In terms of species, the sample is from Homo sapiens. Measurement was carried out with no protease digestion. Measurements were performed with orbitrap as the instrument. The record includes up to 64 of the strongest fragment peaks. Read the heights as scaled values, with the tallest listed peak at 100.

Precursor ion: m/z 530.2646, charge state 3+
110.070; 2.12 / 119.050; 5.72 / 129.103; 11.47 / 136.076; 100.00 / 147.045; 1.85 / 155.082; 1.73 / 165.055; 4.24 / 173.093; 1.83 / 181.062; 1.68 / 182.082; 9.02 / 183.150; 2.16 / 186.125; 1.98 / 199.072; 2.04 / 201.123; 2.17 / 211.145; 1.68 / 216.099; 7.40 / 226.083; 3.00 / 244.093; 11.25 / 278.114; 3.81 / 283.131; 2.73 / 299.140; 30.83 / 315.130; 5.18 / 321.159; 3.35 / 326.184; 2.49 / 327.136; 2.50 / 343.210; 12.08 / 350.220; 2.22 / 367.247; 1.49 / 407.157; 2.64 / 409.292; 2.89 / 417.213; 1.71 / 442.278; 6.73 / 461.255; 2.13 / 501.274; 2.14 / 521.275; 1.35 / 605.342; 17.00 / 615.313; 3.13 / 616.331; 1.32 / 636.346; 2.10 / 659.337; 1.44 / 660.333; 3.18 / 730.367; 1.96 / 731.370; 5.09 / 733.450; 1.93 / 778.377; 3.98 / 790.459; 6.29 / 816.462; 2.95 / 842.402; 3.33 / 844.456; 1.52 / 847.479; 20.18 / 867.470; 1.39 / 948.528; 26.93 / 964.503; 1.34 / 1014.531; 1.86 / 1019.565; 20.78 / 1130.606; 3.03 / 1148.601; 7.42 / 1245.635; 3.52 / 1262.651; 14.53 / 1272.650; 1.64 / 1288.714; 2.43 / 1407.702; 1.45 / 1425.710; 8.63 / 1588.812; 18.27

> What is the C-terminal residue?
Alanine (A).

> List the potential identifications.
YYNEATGGKYVPRA - 99%

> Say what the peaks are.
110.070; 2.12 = ? / 119.050; 5.72 = ? / 129.103; 11.47 = ? / 136.076; 100.00 = imm Y / 147.045; 1.85 = ? / 155.082; 1.73 = int. AT-H2O / 165.055; 4.24 = ? / 173.093; 1.83 = int. AT / 181.062; 1.68 = ? / 182.082; 9.02 = ? / 183.150; 2.16 = ? / 186.125; 1.98 = int. GK / 199.072; 2.04 = ? / 201.123; 2.17 = ? / 211.145; 1.68 = ? / 216.099; 7.40 = int. TGG / 226.083; 3.00 = int. NE-H2O / 244.093; 11.25 = int. NE / 278.114; 3.81 = int. YN / 283.131; 2.73 = ? / 299.140; 30.83 = a2 / 315.130; 5.18 = int. NEA / 321.159; 3.35 = ? / 326.184; 2.49 = y3-NH3 / 327.136; 2.50 = b2 / 343.210; 12.08 = y3 / 350.220; 2.22 = ? / 367.247; 1.49 = ? / 407.157; 2.64 = int. YNE / 409.292; 2.89 = ? / 417.213; 1.71 = ? / 442.278; 6.73 = y4 / 461.255; 2.13 = ? / 501.274; 2.14 = ? / 521.275; 1.35 = ? / 605.342; 17.00 = y5 / 615.313; 3.13 = ? / 616.331; 1.32 = ? / 636.346; 2.10 = ? / 659.337; 1.44 = ? / 660.333; 3.18 = ? / 730.367; 1.96 = ? / 731.370; 5.09 = ? / 733.450; 1.93 = ? / 778.377; 3.98 = ? / 790.459; 6.29 = y7 / 816.462; 2.95 = ? / 842.402; 3.33 = ? / 844.456; 1.52 = ? / 847.479; 20.18 = y8 / 867.470; 1.39 = ? / 948.528; 26.93 = y9 / 964.503; 1.34 = ? / 1014.531; 1.86 = ? / 1019.565; 20.78 = y10 / 1130.606; 3.03 = y11-H2O / 1148.601; 7.42 = y11 / 1245.635; 3.52 = y12-NH3 / 1262.651; 14.53 = y12 / 1272.650; 1.64 = ? / 1288.714; 2.43 = ? / 1407.702; 1.45 = y13-H2O / 1425.710; 8.63 = y13 / 1588.812; 18.27 = ?

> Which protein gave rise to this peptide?
Tubulin beta-4B chain (TUBB4B, P68371), residues 50 to 63 (other genes whose proteins hold it: 1).

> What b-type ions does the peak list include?
b2.